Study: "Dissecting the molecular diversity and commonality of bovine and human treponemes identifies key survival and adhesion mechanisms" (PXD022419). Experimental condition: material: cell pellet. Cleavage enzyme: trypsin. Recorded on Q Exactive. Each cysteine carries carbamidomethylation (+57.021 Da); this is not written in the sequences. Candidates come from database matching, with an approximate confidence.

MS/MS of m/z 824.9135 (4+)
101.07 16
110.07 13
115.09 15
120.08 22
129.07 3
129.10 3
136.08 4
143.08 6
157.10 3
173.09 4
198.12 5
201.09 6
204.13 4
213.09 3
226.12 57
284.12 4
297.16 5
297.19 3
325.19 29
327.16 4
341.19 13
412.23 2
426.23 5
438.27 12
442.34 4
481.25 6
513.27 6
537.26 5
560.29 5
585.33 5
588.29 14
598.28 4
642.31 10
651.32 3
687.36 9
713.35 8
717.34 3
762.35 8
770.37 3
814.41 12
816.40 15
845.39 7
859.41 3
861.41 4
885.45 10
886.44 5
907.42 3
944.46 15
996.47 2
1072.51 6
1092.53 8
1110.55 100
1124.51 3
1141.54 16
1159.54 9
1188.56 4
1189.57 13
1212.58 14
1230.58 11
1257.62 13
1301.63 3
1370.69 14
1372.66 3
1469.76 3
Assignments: y(2) +GK at 204.13 | y(3) +H at 341.19 | y(4) +A at 412.23 | y(5) +T at 513.27 | y(6) +E at 642.31 | y(7) +A at 713.35 | y(8) +T at 814.41 | y(9) +A at 885.45 | y(11) +PQ at 1110.55 | y(12) +F at 1257.62 | y(13) +L at 1370.69 | y(14) +V at 1469.76 | b(2) +VG at 157.10 | b(5) +FFH at 588.29 | b(6) +V at 687.36 | b(7) +E at 816.40 | b(8) +Q at 944.46 | b(9) +Q at 1072.51 | b(10) +S at 1159.54 | b(11) +A at 1230.58 | b(12) +A at 1301.63 | b(12)++ at 651.32 | b(13) +A at 1372.66 | y(10)-NH3 at 996.47 | y(11)-H2O at 1092.53 | b(10)-H2O at 1141.54 | b(11)-H2O at 1212.58 | a(2) at 129.10 | a(5) at 560.29 | internal AA-CO at 115.09 | internal AA at 143.08 | internal AT at 173.09 | internal PQ-CO at 198.12 | internal AE at 201.09 | internal PQ at 226.12 | internal PQA at 297.16 | internal PQV at 325.19 | internal TPQ at 327.16 | internal TPQV at 426.23 | internal PQVL at 438.27 | internal PQVLF at 585.33 | internal PQATAE at 598.28 | Q immonium at 101.07 | H immonium at 110.07 | F immonium at 120.08
Plausible peptides:
1) VGFFHVEQQSAAAETPQVLFPQATAETAHGK, 99%
Modified residues: none; Formula: C148H222N40O46; Matched intensity: 86%; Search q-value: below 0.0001; Precursor neutral mass: 3295.625 Da; Order taken from the database: V1-G2, F3-H5, E14-Q17, P21-Q22, G30-K31